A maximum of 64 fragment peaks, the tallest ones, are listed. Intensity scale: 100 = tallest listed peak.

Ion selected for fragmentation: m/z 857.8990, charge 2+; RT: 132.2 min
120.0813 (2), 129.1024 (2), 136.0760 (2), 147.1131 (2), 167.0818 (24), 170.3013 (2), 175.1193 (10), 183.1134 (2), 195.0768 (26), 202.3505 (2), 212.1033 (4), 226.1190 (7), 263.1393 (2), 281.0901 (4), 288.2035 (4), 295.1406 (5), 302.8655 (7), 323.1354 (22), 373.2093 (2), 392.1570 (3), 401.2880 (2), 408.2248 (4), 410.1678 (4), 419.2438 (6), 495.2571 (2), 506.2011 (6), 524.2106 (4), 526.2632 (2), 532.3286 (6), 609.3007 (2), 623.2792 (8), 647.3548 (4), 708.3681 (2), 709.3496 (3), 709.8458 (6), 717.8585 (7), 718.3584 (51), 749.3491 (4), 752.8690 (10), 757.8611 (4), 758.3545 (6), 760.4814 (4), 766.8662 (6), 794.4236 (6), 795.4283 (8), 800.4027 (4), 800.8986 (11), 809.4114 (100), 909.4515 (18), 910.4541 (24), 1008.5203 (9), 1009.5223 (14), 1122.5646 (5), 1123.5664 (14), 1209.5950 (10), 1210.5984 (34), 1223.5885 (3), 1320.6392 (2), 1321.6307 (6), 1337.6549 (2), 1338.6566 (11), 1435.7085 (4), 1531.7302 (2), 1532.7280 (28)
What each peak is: 175.1193 y1; 288.2035 y2; 419.2438 y3; 532.3286 y4; 647.3548 y5; 794.4236 y6; 909.4515 y7; 1008.5203 y8; 1122.5646 y9; 1209.5950 y10; 1337.6549 y11; 717.8585 y12(2+); 281.0901 b2; 506.2011 b4; 1320.6392 y11-NH3; 709.3496 y12-NH3(2+); 183.1134 b2-H3PO4; 408.2248 b4-H3PO4; 495.2571 b5-H3PO4; 609.3007 b6-H3PO4; 708.3681 b7-H3PO4; 120.0813 Imm-F
ID: IS[Phospho]PQSNVDFDLMLR (very strong)
Elemental formula: C71H116N19O26PS; Theoretical neutral mass: 1713.7797 Da; Precursor mass error: +2.2 ppm; Explained intensity: 20%; Backbone bonds with an ion: 12 of 13; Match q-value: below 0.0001; Protein: Methyltransferase-like 26 (METTL26, Q96S19); Residues: 148-161; Organism: Homo sapiens; Neutral mass: 1713.783 Da; Order not fixed by the main ion series: I1-S2

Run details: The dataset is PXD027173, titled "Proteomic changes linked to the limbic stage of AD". The origin of the sample is Homo sapiens. Recorded for this sample: material: brain tissue, entorhinal cortex; clinical group: Alzheimer's disease (Braak stage III-IV); extract: Fe(III)-IMAC phosphopeptide enrichment. Digested with trypsin. Acquisition: HCD on Q Exactive HF.